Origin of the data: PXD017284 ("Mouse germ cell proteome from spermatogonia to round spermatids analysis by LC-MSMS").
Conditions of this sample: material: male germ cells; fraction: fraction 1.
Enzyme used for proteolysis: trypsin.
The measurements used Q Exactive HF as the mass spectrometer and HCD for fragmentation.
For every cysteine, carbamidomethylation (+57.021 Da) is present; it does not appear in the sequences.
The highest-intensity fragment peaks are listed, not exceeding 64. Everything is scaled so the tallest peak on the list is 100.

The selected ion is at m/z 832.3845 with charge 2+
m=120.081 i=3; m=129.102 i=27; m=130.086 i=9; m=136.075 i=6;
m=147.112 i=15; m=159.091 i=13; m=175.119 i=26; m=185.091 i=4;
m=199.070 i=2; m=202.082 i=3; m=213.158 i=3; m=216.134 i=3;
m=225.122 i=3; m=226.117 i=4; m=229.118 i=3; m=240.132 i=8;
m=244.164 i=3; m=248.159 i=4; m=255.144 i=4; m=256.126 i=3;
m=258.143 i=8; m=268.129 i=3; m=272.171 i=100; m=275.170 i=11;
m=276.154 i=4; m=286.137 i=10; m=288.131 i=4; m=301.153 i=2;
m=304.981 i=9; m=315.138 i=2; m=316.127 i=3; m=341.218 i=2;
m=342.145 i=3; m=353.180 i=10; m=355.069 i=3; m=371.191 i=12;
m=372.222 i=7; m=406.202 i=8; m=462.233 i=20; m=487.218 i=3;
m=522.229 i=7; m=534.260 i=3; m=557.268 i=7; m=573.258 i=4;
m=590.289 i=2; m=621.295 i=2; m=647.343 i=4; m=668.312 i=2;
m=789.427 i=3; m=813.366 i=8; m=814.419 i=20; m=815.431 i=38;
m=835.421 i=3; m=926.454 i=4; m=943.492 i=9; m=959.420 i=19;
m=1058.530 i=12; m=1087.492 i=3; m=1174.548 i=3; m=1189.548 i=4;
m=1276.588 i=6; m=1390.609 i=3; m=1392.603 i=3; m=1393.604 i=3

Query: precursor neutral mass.
1662.754 Da, i.e. (m/z − 1.00728) × 2.

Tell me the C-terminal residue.
The residue is arginine (R).

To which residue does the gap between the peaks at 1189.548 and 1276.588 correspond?
Taking the difference yields 87.040, in agreement with serine (S), residue mass 87.032.

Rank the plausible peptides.
1) SSVNSMDQPALQGSSR, probability 0.99

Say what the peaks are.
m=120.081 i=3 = ?; m=129.102 i=27 = ?; m=130.086 i=9 = ?; m=136.075 i=6 = ?;
m=147.112 i=15 = ?; m=159.091 i=13 = ?; m=175.119 i=26 = y1; m=185.091 i=4 = ?;
m=199.070 i=2 = ?; m=202.082 i=3 = ?; m=213.158 i=3 = ?; m=216.134 i=3 = ?;
m=225.122 i=3 = ?; m=226.117 i=4 = ?; m=229.118 i=3 = ?; m=240.132 i=8 = ?;
m=244.164 i=3 = ?; m=248.159 i=4 = ?; m=255.144 i=4 = ?; m=256.126 i=3 = b3-H2O;
m=258.143 i=8 = ?; m=268.129 i=3 = ?; m=272.171 i=100 = ?; m=275.170 i=11 = ?;
m=276.154 i=4 = ?; m=286.137 i=10 = ?; m=288.131 i=4 = ?; m=301.153 i=2 = ?;
m=304.981 i=9 = ?; m=315.138 i=2 = ?; m=316.127 i=3 = ?; m=341.218 i=2 = ?;
m=342.145 i=3 = ?; m=353.180 i=10 = ?; m=355.069 i=3 = ?; m=371.191 i=12 = ?;
m=372.222 i=7 = ?; m=406.202 i=8 = y4; m=462.233 i=20 = ?; m=487.218 i=3 = ?;
m=522.229 i=7 = ?; m=534.260 i=3 = y5; m=557.268 i=7 = ?; m=573.258 i=4 = ?;
m=590.289 i=2 = ?; m=621.295 i=2 = ?; m=647.343 i=4 = y6; m=668.312 i=2 = ?;
m=789.427 i=3 = ?; m=813.366 i=8 = ?; m=814.419 i=20 = ?; m=815.431 i=38 = y8;
m=835.421 i=3 = ?; m=926.454 i=4 = ?; m=943.492 i=9 = y9; m=959.420 i=19 = ?;
m=1058.530 i=12 = ?; m=1087.492 i=3 = ?; m=1174.548 i=3 = ?; m=1189.548 i=4 = y11;
m=1276.588 i=6 = y12; m=1390.609 i=3 = ?; m=1392.603 i=3 = ?; m=1393.604 i=3 = ?